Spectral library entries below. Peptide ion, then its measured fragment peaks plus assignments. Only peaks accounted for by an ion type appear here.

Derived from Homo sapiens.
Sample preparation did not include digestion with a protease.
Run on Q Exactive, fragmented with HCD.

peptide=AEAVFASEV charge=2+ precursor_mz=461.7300
72.0815	100	immonium V
84.0449	15	immonium E-H2O
102.0553	39	immonium E
118.0865	63	y(1)
120.0810	45	immonium F
173.0921	38	a(2)
201.0869	46	b(2)
229.1184	24	y(2)-H2O
247.1256	3	y(2)
270.1086	10	internal-ASE-H2O
272.1240	32	b(3)
288.1214	8	internal-ASE
300.1564	4	internal-EAV
316.1508	3	y(3)-H2O
318.1806	9	internal-AVF
334.1602	6	y(3)
343.1992	6	a(4)
371.1923	11	b(4)
389.2206	4	internal-AVFA
518.2585	4	b(5)
589.3013	4	b(6)
658.3199	3	b(7)-H2O
Probability: 99%